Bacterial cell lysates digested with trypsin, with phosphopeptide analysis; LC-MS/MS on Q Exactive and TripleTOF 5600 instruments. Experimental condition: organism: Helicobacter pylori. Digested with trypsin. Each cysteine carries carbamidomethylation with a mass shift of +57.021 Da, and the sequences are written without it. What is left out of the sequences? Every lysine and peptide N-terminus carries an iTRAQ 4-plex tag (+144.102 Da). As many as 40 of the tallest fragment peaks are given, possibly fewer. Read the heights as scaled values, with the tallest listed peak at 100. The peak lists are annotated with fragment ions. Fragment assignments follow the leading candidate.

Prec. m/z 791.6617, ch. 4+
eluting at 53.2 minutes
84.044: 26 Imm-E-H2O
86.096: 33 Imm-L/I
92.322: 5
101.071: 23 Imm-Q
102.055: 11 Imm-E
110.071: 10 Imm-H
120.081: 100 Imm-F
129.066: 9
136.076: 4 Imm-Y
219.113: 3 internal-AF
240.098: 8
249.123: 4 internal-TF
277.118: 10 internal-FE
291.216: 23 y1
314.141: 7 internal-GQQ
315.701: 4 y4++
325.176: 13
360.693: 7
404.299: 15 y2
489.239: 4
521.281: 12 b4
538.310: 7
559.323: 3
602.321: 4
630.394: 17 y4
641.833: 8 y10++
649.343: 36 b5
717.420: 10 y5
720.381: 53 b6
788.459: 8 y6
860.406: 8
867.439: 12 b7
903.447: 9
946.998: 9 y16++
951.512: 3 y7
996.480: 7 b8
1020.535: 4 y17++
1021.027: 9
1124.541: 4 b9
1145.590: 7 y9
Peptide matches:
* AGTFQAFEQFGQQLLAHGHYASPEIK: high, 99%
Elemental formula: C140[13C]6H215N37[15N]2O40; Precursor error: +1.5 ppm; Intensity explained: 84%; Bonds covered: 15 of 25; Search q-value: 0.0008; Neutral mass: 3162.618 Da